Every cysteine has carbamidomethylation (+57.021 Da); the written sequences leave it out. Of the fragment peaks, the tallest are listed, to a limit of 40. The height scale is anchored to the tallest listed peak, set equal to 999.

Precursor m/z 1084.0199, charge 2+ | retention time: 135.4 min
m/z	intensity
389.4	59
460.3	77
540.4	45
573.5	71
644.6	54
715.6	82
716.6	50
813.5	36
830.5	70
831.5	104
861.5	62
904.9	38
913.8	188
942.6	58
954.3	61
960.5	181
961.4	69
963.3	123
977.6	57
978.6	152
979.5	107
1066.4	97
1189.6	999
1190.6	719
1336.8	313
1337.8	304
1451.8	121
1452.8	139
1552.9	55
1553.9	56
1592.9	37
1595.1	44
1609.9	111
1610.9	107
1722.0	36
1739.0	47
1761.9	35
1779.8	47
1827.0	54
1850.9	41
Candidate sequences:
1) EIVSEGTDFPDFDAALAAYK(+8.01) (prob. 0.99)
Mods: a heavy SILAC label on K20 | Theoretical neutral mass: 2166.0248 Da | Mass error: +0.2 ppm | Share of listed intensity explained: 75% | Bond coverage: 15 of 19 | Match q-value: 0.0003 | Organism: Staphylococcus aureus | Measured neutral mass: 2166.025 Da | Order taken from the database: E1-I2, P10-D11, A18-K20
Fragment annotation:
389.4	y3
460.3	y4
540.4	b5-H2O
573.5	y5
644.6	y6
715.6	y7
813.5	b8-H2O
830.5	y8
831.5	b8
913.8	y17++
960.5	b9-H2O
961.4	b9-H2O M+1
963.3	y18++
977.6	y9
978.6	b9
979.5	b9 M+1
1189.6	y11
1336.8	y12
1337.8	y12 M+1
1451.8	y13
1452.8	b13
1552.9	y14
1553.9	y14 M+1
1592.9	y15-NH3
1609.9	y15
1610.9	y15 M+1
1722.0	y16-NH3
1739.0	y16
1761.9	b17-NH3

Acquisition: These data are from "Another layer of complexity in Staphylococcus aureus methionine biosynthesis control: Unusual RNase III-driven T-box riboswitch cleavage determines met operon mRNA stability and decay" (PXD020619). Taxon: Staphylococcus aureus subsp. aureus str. Newman. The peptides come from proteins digested with trypsin. Precursors were fragmented using CID. Fragments were measured at unit resolution, so match them within 0.5 m/z.